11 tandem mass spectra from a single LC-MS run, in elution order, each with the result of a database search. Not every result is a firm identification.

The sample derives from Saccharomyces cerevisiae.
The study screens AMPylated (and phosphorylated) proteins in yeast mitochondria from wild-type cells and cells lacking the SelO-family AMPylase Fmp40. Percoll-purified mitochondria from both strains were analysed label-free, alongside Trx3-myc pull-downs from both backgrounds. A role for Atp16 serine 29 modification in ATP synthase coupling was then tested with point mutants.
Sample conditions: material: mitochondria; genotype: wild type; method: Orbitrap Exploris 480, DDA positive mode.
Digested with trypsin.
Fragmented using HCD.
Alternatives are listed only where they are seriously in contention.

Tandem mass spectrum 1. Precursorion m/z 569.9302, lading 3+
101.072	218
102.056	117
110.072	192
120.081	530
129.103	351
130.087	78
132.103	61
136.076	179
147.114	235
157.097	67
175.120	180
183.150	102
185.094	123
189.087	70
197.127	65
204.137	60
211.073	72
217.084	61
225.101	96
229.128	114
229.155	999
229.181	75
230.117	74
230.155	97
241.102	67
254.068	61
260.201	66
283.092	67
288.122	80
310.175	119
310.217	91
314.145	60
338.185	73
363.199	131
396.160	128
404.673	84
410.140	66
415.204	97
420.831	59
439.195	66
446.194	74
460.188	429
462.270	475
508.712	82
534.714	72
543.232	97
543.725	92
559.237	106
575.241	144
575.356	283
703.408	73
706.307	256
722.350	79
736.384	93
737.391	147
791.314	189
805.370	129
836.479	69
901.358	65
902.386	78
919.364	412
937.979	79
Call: HGHNETDQPSFTQPL, 0.99
Error: +2.3 ppm; Bonds covered: 7 of 14; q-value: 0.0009; Observed mass: 1706.769 Da; Termini: one end was not made by the enzyme; Order taken from the database: H1-N4, T6-D7, S10-Q13
Assignments: 101.072 is imm. Q, 102.056 is imm. E, 110.072 is imm. H, 120.081 is imm. F, 132.103 is y1, 229.155 is y2, 288.122 is b5 2+, 396.160 is b7 2+, 446.194 is b4, 460.188 is b8 2+, 508.712 is b9 2+, 543.232 is b10-H2O 2+, 543.725 is b10-NH3 2+, 575.241 is b5, 791.314 is b7, 901.358 is b8-H2O, 919.364 is b8

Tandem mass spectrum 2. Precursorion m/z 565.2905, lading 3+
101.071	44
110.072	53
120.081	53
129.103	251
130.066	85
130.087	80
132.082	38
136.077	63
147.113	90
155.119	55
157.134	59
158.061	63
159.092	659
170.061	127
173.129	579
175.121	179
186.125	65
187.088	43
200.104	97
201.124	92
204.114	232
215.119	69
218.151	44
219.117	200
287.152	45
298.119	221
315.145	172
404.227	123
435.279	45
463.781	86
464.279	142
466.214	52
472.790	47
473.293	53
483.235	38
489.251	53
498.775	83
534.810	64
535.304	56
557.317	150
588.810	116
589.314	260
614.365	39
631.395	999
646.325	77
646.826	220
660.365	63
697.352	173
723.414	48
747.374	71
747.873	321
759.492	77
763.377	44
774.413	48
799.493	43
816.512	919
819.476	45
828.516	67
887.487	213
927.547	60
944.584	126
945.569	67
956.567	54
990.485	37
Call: SITTN(deam)GISRPFDTQR, 0.80
Observed mass: 1692.850 Da
Assignments: 101.071 is imm. Q, 120.081 is imm. F, 173.129 is a2, 175.121 is y1, 201.124 is b2, 404.227 is y3, 588.810 is y10 2+, 646.325 is y11 2+, 747.374 is y13 2+, 763.377 is y6

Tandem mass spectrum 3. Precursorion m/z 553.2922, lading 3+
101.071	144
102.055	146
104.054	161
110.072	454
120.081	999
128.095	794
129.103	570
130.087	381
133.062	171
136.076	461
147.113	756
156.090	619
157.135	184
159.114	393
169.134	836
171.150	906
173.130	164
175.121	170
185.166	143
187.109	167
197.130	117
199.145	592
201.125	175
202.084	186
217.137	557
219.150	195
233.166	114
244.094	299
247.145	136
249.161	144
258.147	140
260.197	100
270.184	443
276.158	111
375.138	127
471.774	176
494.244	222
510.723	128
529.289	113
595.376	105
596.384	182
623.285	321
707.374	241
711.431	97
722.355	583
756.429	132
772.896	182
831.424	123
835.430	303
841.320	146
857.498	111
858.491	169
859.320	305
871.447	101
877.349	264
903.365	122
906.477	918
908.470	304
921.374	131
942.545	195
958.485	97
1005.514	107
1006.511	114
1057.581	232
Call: LMDQIN(deam)SRPNVLEK, 0.85
Error: +2.6 ppm; Bonds covered: 6 of 13; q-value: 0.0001; Observed mass: 1656.855 Da; Order taken from the database: D3-I5, S7-L12
Assignments: 101.071 is imm. Q, 102.055 is imm. E, 104.054 is imm. M, 129.103 is y1-H2O, 130.087 is y1-NH3, 147.113 is y1, 217.137 is a2, 258.147 is y2-H2O, 276.158 is y2, 471.774 is y8 2+, 529.289 is y9 2+, 707.374 is y12 2+, 772.896 is y13 2+, 942.545 is y8, 1057.581 is y9

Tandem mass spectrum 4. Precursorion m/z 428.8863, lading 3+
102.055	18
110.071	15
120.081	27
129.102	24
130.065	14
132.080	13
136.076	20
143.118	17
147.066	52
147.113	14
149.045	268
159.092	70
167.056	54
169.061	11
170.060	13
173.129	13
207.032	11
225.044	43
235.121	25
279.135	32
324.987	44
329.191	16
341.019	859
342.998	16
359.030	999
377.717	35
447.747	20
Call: EGWGTPHIKPY, 0.75
Observed mass: 1283.637 Da
Assignments: 102.055 is a1, 110.071 is imm. H, 136.076 is imm. Y, 159.092 is imm. W, 169.061 is b2-H2O, 279.135 is y2, 329.191 is y5 2+, 377.717 is y6 2+, 447.747 is y8-H2O 2+

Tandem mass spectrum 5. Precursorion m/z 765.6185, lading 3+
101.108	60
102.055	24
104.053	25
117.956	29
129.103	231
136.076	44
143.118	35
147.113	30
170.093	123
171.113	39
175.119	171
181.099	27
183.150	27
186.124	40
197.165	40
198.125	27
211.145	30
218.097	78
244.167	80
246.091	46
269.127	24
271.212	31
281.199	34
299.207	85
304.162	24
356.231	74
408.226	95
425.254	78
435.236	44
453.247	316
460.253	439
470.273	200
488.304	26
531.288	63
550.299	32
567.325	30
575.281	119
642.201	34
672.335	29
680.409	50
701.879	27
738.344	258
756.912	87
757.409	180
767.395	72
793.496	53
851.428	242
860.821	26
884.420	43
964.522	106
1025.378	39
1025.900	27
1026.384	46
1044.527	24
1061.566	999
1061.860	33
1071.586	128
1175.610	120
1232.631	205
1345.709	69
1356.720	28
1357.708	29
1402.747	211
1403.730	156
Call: NMAEEFEYDDEPDEQGNPK and a calcium ion in place of two protons (+37.947 Da), position not fixed by the fragments, 0.40
Observed mass: 2293.834 Da
Assignments: 101.108 is imm. K, 102.055 is imm. E, 104.053 is imm. M, 129.103 is y1-H2O, 136.076 is imm. Y, 147.113 is y1, 218.097 is a2, 244.167 is y2, 246.091 is b2, 672.335 is y6, 860.821 is y14 2+, 884.420 is y8, 1025.378 is y17 2+

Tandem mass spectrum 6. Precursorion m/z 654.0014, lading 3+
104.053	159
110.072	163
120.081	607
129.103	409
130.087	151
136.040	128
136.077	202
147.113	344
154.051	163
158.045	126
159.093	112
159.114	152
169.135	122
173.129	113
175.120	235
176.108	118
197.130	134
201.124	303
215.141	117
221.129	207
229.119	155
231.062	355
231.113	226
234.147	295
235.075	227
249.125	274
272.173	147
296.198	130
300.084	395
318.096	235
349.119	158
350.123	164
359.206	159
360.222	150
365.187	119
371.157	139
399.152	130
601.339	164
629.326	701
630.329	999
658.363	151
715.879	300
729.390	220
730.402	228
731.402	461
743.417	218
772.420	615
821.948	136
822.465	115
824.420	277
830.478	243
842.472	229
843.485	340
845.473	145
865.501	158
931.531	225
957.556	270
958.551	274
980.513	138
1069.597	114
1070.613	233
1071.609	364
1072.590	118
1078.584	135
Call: N(deam)DSVLDNLSRPQLAAMSK, 0.98
Error: +4.7 ppm; Bonds covered: 9 of 17; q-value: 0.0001; Observed mass: 1958.982 Da; Order taken from the database: N1-D2, L8-A15
Assignments: 104.053 is imm. M, 129.103 is y1-H2O, 130.087 is y1-NH3, 147.113 is y1, 231.062 is b2, 234.147 is y2, 300.084 is b3-H2O, 318.096 is b3, 365.187 is y3, 399.152 is b4-H2O, 601.339 is y11 2+, 658.363 is y12 2+, 715.879 is y13 2+, 730.402 is y7-H2O, 772.420 is y14 2+, 821.948 is y15 2+

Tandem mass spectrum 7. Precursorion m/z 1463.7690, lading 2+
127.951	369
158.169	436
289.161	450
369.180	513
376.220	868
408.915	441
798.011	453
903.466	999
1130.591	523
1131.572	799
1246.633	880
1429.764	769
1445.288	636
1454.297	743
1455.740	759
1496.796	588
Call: FIQGSLLDKEDLHSLVNIANENVASAK at M+1, 0.55
Observed mass: 2925.523 Da (M+1 peak)
Assignments: 376.220 is y4, 903.466 is y9, 1130.591 is y11, 1131.572 is y21-H2O 2+, 1246.633 is b11, 1429.764 is y14, 1454.297 is precursor-H2O 2+, 1496.796 is b13

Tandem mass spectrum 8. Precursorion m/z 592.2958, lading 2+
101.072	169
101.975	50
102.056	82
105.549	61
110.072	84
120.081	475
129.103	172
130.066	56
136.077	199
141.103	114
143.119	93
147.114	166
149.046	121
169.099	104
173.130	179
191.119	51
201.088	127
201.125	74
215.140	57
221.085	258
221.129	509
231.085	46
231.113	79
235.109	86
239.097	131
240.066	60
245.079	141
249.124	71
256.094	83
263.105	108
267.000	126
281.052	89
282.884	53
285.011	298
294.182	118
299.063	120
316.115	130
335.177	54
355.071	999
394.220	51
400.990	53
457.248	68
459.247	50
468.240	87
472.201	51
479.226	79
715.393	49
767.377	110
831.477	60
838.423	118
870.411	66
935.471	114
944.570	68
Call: TFPAYFYFK, 0.99
Error: +1.7 ppm; Bonds covered: 6 of 8; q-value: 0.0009; Observed mass: 1182.577 Da; Termini: one end was not made by the enzyme; Order taken from the database: T1-F2, Y5-F6
Assignments: 120.081 is imm. F, 129.103 is y1-H2O, 136.077 is imm. Y, 147.114 is y1, 221.129 is a2, 231.113 is b2-H2O, 249.124 is b2, 294.182 is y2, 457.248 is y3, 468.240 is y7 2+, 767.377 is y5, 838.423 is y6, 935.471 is y7

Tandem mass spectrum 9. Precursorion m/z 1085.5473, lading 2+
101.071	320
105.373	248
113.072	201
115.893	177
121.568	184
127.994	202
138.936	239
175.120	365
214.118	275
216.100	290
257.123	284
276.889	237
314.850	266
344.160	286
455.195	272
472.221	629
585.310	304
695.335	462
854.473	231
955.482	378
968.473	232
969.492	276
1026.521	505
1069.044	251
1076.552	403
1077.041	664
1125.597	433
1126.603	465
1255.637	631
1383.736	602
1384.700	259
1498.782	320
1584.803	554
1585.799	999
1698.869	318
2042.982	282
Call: NTQQLSDKEVAFINQFMR at M+1, 0.99
Bonds covered: 9 of 17; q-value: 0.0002; Observed mass: 2169.080 Da (M+1 peak); Order taken from the database: N1-T2, S6-E9, F12-I13, N14-M17
Assignments: 101.071 is imm. Q, 175.120 is y1, 216.100 is b2, 344.160 is b3, 455.195 is b4-NH3, 472.221 is b4, 585.310 is b5, 695.335 is y5, 955.482 is y7, 1026.521 is y8, 1076.552 is precursor-NH3 2+, 1125.597 is y9, 1126.603 is y9 isotope, 1584.803 is y13, 1585.799 is y13 isotope, 1698.869 is b15-H2O

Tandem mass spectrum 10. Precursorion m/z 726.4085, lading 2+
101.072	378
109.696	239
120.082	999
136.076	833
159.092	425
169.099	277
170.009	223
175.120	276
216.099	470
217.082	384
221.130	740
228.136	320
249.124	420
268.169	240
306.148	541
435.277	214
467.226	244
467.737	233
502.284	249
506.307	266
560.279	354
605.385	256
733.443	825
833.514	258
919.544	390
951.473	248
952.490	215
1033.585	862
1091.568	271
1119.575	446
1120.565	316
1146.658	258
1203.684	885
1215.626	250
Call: TFGLNSVQVALFR, 0.99
Error: +6.3 ppm; Bonds covered: 9 of 12; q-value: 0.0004; Observed mass: 1450.802 Da; Termini: one end was not made by the enzyme; Order taken from the database: T1-F2, S6-V7, L11-F12
Assignments: 101.072 is imm. Q, 120.082 is imm. F, 175.120 is y1, 221.130 is a2, 228.136 is int. LN, 249.124 is b2, 306.148 is b3, 435.277 is y3, 506.307 is y4, 605.385 is y5, 733.443 is y6, 919.544 is y8, 1033.585 is y9, 1146.658 is y10, 1203.684 is y11

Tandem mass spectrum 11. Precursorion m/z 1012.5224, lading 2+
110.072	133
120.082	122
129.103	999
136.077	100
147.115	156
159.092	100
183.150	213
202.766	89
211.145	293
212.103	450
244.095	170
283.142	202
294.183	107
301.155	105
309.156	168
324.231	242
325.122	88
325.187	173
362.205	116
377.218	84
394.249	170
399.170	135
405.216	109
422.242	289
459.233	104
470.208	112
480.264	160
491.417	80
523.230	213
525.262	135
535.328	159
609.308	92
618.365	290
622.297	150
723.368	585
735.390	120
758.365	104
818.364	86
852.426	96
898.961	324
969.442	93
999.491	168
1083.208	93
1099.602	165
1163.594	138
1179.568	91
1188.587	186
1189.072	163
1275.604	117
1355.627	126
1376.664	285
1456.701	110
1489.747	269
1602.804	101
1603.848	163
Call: PNPIILTFEFEPTYTGGK, 0.99
Error: +0.0 ppm; Bonds covered: 12 of 17; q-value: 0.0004; Observed mass: 2023.030 Da; Order taken from the database: P1-N2, F8-E9, P12-T13, T15-G17
Assignments: 120.082 is imm. F, 129.103 is y1-H2O, 136.077 is imm. Y, 147.115 is y1, 212.103 is b2, 309.156 is b3, 324.231 is int. PII, 325.187 is int. NPI, 362.205 is y4, 394.249 is a4, 405.216 is b4-NH3, 422.242 is b4, 525.262 is y5, 535.328 is b5, 723.368 is y7, 852.426 is y8, 999.491 is y9, 1275.604 is y11, 1376.664 is y12, 1489.747 is y13, 1602.804 is y14